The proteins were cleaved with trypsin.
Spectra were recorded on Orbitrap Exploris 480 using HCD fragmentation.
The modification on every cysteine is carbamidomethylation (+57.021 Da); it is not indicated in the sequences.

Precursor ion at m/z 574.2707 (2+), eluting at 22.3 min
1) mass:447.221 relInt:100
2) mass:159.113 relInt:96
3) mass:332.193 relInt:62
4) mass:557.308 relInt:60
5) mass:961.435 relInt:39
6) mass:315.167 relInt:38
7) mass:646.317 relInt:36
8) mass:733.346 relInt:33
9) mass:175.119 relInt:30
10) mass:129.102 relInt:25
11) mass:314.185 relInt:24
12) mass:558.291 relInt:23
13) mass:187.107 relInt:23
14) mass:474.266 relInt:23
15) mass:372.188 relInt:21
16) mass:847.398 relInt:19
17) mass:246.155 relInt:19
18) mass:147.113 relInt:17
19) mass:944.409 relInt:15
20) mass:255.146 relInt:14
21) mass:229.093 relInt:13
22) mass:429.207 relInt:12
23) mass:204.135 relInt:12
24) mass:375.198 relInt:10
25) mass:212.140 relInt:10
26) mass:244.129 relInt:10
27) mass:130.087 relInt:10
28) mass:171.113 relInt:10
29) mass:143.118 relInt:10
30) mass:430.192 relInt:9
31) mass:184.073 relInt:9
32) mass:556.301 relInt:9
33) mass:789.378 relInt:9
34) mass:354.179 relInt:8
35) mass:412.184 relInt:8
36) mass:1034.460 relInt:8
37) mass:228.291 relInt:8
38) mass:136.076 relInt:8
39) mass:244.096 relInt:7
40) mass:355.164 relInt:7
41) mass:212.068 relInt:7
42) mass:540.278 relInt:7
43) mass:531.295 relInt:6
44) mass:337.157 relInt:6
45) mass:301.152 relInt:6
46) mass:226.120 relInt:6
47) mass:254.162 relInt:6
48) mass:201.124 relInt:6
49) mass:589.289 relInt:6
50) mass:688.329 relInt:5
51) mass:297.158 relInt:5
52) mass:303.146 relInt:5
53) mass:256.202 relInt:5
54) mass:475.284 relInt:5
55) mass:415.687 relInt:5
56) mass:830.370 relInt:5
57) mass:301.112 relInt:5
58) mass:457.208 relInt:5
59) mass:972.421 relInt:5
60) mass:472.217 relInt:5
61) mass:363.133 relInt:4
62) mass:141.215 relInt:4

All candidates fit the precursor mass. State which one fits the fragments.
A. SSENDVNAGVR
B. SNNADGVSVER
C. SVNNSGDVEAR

C
The b and y ion matches total 1 for A, 1 for B and 11 for C.

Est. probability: 99%
Labelled peaks: 159.113 a2, 961.435 y9, 646.317 y6, 733.346 y7, 175.119 y1, 187.107 b2, 474.266 y4, 847.398 y8, 246.155 y2, 944.409 y9-NH3, 375.198 y3, 301.152 b3, 589.289 y5, 415.687 y8-NH3++, 830.370 y8-NH3, 472.217 y9-H2O++